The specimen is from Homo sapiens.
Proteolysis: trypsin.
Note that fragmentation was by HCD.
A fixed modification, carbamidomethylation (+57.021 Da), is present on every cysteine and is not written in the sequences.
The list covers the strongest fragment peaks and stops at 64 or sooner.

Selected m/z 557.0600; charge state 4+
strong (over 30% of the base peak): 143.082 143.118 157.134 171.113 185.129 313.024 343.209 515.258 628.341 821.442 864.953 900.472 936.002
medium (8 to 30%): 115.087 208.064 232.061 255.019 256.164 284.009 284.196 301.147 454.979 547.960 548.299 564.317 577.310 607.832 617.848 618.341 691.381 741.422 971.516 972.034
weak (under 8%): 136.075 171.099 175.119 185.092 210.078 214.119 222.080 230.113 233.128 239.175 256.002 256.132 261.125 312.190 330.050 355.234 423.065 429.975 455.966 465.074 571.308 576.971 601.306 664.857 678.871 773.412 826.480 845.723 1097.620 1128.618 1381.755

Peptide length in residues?
A total of 21 residues.

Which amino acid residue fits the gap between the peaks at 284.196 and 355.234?
Peak-to-peak difference 71.038; matches alanine (A), residue mass 71.037.

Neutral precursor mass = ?
Applying (m/z − 1.00728) × 4 yields 2224.211 Da.

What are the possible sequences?
AVLAAASPYFHDKLLLGDAPR (very high)

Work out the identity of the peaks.
mz,ion
143.118,a2
821.442,y14++
171.113,b2
628.341,y6
343.209,y3
515.258,y5
864.953,y15++
185.129,int LA
900.472,y16++
143.082,int AA
936.002,y17++
157.134,int LA-CO
548.299,y14+++ M+1
547.960,y14+++
691.381,y12++
617.848,y11++
284.196,b3
741.422,y7
115.087,int AA-CO
971.516,y18++
256.164,int LAA
576.971,y15+++
1381.755,y12
214.119,int AAA
355.234,b4
185.092,int SP
1097.620,y10
175.119,y1
261.125,int PY
233.128,int PY-CO
230.113,int AAS
136.075,imm Y